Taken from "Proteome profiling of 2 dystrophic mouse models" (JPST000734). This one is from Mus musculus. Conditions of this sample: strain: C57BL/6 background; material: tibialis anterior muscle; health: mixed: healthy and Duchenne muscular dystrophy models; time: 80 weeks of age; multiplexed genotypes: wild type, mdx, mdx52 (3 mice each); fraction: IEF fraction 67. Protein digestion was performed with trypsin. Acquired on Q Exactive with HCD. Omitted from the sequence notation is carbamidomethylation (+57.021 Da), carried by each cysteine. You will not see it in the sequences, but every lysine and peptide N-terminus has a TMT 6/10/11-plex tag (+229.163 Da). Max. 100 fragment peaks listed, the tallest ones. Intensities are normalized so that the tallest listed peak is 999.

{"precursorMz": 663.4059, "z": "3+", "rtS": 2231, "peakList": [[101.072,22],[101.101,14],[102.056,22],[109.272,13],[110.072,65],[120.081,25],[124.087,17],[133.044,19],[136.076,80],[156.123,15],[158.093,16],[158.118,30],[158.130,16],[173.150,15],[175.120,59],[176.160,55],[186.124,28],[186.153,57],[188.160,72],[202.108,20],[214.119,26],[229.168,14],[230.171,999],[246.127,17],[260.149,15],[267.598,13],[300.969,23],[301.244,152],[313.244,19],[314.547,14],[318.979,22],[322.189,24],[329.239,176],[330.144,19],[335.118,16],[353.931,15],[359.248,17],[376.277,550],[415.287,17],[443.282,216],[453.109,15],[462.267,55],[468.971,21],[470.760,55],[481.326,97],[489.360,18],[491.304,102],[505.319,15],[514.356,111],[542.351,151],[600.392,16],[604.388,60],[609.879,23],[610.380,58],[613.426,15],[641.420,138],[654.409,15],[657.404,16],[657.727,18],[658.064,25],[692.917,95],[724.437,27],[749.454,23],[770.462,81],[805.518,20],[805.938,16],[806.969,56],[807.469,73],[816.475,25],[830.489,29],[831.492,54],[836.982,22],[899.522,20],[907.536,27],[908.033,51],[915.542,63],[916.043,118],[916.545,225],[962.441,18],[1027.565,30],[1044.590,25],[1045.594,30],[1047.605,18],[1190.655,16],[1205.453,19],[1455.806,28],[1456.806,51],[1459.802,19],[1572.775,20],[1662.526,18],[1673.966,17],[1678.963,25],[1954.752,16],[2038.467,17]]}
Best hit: VNVVEQEKIDK (confident)
Chemical formula: C80[13C]12H157N18[15N]3O26
Theoretical neutral mass: 1987.1922 Da
Precursor error: +1.8 ppm
Stretches of unproven order: Q6-E7
Fragment matches: 376.277 y1, 491.304 y2, 604.388 y3, 481.326 y4(2+), 609.879 y6(2+), 830.489 y10(2+), 329.239 b1, 443.282 b2, 542.351 b3, 641.420 b4, 770.462 b5, 1027.565 b7, 692.917 b8(2+), 749.454 b9(2+), 806.969 b10(2+), 359.248 y1-NH3, 301.244 a1, 415.287 a2, 514.356 a3, 613.426 a4, 657.404 precursor-H2O(3+), 657.727 precursor-NH3(3+), 600.392 internal EKI, 101.072 imm. Q, 102.056 imm. E, 230.171 whole tag, 658.064 precursor-NH3(3+)+i, 807.469 b10(2+)+i